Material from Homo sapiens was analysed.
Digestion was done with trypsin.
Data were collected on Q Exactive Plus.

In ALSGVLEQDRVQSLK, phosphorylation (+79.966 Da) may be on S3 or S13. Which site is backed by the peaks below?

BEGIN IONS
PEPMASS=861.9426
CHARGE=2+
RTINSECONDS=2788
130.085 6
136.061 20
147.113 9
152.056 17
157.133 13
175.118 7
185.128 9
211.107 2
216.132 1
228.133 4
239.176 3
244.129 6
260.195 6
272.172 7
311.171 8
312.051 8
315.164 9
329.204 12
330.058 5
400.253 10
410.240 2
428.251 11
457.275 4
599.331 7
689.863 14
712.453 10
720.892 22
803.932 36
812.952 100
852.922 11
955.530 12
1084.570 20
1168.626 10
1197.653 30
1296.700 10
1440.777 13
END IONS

It is on S13, making the peptide ALSGVLEQDRVQS(+79.97)LK. Supporting ion data: b5 at 428.251, b11 at 1168.626 and b12 at 1296.700. Fit: S13, not S3.

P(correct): 99%
Annotated peaks: 130.085 y1-NH3, 147.113 y1, 157.133 a2, 185.128 b2, 228.133 int(VQ), 244.129 int(SGV), 260.195 y2, 311.171 b4-H2O, 400.253 a5, 410.240 b5-H2O, 428.251 b5, 457.275 y4-H3PO4, 599.331 y10-H3PO4++, 712.453 y6-H3PO4, 720.892 y13-H3PO4++, 812.952 precursor-H3PO4++, 852.922 precursor-H2O++, 955.530 y8-H3PO4, 1084.570 y9-H3PO4, 1168.626 b11, 1197.653 y10-H3PO4, 1296.700 b12, 1440.777 y13-H3PO4